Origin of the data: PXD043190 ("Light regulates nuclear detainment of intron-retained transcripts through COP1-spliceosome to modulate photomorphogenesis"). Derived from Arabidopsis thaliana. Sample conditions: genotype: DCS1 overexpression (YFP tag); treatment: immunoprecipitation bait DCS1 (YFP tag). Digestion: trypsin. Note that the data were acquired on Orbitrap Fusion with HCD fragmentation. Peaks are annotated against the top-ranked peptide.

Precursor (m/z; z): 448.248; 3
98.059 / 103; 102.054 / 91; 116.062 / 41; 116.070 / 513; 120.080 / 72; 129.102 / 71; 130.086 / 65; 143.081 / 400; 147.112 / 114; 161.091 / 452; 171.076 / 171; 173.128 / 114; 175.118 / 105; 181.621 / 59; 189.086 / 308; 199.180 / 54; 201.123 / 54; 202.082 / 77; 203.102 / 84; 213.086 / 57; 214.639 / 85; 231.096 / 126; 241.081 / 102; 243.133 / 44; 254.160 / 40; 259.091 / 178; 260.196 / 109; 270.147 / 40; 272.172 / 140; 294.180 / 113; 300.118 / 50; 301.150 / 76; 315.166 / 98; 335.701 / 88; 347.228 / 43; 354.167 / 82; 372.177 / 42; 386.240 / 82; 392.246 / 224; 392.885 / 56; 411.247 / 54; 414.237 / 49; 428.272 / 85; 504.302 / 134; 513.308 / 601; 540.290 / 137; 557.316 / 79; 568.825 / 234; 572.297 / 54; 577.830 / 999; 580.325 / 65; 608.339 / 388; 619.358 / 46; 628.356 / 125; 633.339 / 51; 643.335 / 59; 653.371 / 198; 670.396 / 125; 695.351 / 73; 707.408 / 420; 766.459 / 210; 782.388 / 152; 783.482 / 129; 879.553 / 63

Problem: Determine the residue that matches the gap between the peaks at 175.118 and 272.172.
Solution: The gap comes to 97.054. The residue that fits is proline (P), residue mass 97.053.

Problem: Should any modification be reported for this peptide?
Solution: No modifications to list.

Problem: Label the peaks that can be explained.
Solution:
102.054,imm E
161.091,a2
171.076,b2-H2O
175.118,y1
189.086,b2
203.102,TE-CO internal
213.086,TE-H2O internal
214.639,y3 2+
231.096,TE internal
241.081,EE-H2O internal
243.133,EI internal
254.160,y2-H2O
259.091,EE internal
272.172,y2
300.118,b3-H2O
335.701,y5 2+
354.167,EEI-H2O internal
372.177,EEI internal
392.246,y6 2+
411.247,y3-NH3
428.272,y3
504.302,y8-H2O 2+
513.308,y8 2+
540.290,y4-NH3
557.316,y4
568.825,y9-H2O 2+
577.830,y9 2+
628.356,y10 2+
653.371,y5-NH3
670.396,y5
766.459,y6-NH3
783.482,y6
879.553,y7-NH3

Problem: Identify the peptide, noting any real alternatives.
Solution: STEEILLERPR (0.99)